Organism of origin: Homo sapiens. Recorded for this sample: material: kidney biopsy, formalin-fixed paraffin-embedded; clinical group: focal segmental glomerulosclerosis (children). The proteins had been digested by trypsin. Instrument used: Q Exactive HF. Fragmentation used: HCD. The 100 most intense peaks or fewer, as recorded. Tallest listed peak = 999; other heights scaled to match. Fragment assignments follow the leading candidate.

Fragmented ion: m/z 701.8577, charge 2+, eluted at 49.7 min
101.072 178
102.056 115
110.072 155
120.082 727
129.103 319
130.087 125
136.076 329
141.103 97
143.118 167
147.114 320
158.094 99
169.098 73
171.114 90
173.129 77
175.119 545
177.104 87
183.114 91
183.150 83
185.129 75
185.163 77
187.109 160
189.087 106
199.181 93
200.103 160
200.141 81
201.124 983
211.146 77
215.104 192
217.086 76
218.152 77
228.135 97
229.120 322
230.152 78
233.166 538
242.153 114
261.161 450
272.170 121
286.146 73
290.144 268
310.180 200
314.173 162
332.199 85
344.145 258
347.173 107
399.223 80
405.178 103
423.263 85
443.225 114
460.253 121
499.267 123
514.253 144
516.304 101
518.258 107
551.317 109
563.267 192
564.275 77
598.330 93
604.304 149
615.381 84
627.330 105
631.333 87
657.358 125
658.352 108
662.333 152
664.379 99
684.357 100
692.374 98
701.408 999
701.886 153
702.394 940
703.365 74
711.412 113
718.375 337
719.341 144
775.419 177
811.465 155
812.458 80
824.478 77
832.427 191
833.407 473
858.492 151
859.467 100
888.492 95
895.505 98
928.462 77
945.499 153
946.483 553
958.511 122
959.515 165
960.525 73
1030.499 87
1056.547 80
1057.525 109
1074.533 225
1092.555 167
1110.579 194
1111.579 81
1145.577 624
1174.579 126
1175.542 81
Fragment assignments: {"201.12": "a(2)", "120.08": "F immonium", "136.08": "Y immonium", "229.12": "b(2)", "147.11": "y(1)", "129.10": "y(1)-H2O", "310.18": "y(2)", "101.07": "Q immonium", "811.47": "y(6)", "1174.58": "y(9)", "130.09": "y(1)-NH3", "958.51": "y(7)", "102.06": "E immonium", "551.32": "y(4)", "423.26": "y(3)"}
Matches:
1. DISEM[Oxidation]FLQIYK (secure)
Modified residues: oxidation on M5
Molecular formula: C64H99N13O20S
Precursor error: +11.3 ppm
Intensity explained: 23%
Backbone bonds with an ion: 7 of 10
Source protein: Mucin-1 (MUC1, P15941)
Position in protein: 1072-1082
Taxon: Homo sapiens
Precursor neutral mass: 1401.701 Da
Order not fixed by the main ion series: D1-I2, S3-E4, F6-L7